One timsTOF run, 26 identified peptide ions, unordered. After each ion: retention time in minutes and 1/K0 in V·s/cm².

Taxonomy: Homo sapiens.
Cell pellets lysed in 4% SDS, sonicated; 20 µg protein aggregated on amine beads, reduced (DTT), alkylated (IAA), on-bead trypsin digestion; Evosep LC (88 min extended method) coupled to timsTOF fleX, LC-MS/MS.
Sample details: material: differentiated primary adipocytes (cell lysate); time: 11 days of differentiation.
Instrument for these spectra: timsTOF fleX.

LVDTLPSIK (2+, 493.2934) RT 29.1 min; 1/K0 = 0.817
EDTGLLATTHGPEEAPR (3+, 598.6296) RT 17.4 min; 1/K0 = 0.811
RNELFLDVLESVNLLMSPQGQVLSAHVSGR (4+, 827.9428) RT 80.2 min; 1/K0 = 0.997
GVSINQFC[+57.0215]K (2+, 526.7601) RT 20.2 min; 1/K0 = 0.839
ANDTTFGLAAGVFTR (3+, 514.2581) RT 52.6 min; 1/K0 = 0.825
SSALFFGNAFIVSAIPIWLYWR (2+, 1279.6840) RT 81.3 min; 1/K0 = 1.328
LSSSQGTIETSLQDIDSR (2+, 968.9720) RT 38.9 min; 1/K0 = 1.114
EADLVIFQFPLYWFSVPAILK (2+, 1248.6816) RT 81.5 min; 1/K0 = 1.306
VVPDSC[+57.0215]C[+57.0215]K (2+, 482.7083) RT 4.4 min; 1/K0 = 0.762
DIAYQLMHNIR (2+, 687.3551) RT 46.1 min; 1/K0 = 0.986
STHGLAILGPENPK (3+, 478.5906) RT 21.5 min; 1/K0 = 0.803
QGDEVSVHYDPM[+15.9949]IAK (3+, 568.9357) RT 17.7 min; 1/K0 = 0.821
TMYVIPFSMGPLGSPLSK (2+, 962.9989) RT 76.5 min; 1/K0 = 1.119
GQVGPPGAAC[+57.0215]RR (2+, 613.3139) RT 4.8 min; 1/K0 = 0.878
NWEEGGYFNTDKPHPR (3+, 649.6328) RT 20.4 min; 1/K0 = 0.863
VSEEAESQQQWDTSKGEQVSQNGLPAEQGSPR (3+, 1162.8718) RT 20.8 min; 1/K0 = 1.059
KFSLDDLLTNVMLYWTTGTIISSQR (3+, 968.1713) RT 81.3 min; 1/K0 = 0.995
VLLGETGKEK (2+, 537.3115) RT 5.7 min; 1/K0 = 0.889
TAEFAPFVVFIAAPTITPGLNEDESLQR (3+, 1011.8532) RT 80.0 min; 1/K0 = 1.032
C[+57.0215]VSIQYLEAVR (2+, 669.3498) RT 41.9 min; 1/K0 = 0.931
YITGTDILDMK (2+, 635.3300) RT 44.7 min; 1/K0 = 0.908
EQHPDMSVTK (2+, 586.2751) RT 5.1 min; 1/K0 = 0.858
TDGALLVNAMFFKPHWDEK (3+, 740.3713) RT 59.8 min; 1/K0 = 0.941
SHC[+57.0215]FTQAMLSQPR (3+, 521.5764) RT 19.6 min; 1/K0 = 0.783
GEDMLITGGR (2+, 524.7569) RT 19.5 min; 1/K0 = 0.830
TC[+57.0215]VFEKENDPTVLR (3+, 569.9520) RT 20.7 min; 1/K0 = 0.830